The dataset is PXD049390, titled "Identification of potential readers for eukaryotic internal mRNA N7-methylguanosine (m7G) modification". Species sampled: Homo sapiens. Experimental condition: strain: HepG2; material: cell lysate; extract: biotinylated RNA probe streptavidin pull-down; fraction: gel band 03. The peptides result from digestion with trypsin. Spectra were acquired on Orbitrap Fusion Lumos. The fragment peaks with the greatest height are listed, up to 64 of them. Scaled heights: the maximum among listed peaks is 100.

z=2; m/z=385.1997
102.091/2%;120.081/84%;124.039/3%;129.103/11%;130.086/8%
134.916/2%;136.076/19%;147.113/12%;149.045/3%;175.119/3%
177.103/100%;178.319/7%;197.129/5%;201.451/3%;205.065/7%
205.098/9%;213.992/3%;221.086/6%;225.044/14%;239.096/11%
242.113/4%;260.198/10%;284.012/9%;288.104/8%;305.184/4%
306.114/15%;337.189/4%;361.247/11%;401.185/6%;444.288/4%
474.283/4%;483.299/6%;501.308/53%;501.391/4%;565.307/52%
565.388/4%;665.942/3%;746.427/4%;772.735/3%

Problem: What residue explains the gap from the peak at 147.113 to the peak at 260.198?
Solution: Measured gap 113.085 versus residue mass 113.084: a match to leucine or isoleucine (L/I).

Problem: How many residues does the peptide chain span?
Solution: Residues: 7.

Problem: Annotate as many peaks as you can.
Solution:
- 147.113: y(1)
- 260.198: y(2)
- 361.247: y(3)
- 565.307: y(5)
- 205.098: b(2)
- 129.103: y(1)-18
- 130.086: y(1)-17
- 501.308: y(5)-64
- 177.103: a(2)
- 205.065: int. GM[Oxidation]
- 288.104: int. GM[Oxidation]T-18
- 306.114: int. GM[Oxidation]T
- 120.081: imm F

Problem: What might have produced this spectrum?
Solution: GFGM[Oxidation]TLK 0.95

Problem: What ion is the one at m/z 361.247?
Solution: m/z 361.247 corresponds to y(3), i.e. the last 3 residues (TLK), charge 1+.